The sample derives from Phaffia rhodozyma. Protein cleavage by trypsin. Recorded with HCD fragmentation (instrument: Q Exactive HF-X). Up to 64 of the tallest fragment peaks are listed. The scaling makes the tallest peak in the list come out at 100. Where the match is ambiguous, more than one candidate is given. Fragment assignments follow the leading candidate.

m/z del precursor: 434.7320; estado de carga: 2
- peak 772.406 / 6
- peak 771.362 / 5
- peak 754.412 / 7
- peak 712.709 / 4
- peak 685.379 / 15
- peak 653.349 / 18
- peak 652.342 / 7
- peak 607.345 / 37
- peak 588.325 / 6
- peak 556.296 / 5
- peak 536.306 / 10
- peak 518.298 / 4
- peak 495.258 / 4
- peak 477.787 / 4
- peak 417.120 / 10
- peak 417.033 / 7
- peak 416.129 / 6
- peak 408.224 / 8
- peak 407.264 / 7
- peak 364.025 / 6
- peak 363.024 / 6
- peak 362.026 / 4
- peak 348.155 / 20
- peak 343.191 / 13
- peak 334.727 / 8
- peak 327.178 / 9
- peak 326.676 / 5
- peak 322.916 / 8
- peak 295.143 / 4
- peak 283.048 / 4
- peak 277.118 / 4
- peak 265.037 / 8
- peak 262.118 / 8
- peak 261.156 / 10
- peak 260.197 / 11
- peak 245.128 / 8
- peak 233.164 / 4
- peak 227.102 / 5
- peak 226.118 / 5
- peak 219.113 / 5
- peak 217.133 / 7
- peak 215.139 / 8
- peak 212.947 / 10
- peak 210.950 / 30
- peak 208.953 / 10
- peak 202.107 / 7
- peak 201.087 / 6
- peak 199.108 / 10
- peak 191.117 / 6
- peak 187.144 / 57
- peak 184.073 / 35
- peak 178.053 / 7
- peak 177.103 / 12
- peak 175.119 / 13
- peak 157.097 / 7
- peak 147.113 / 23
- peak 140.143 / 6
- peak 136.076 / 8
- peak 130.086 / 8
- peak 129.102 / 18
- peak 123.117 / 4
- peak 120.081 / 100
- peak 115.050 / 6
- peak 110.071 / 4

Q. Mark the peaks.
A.
  115.050 b2
  120.081 Imm-F
  129.102 y1-H2O
  130.086 y1-NH3
  147.113 y1
  260.197 y2
  262.118 b3
  348.155 internal FAE
  407.264 y3
  518.298 y4-H2O
  536.306 y4
  607.345 y5
  754.412 y6

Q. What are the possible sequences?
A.
1. GGFAEFIK, 0.99

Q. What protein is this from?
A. Biotin-[acetyl-CoA-carboxylase] ligase (BPL1, A0A1C9U6A9), residues 652 to 659 (not unique: other genes encoding it, 1).

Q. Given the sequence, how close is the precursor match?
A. The deviation from the calculated m/z of 434.7318 is +0.5 ppm.

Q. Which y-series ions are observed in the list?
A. y1, y2, y3, y4, y5 and y6.

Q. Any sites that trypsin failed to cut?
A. No.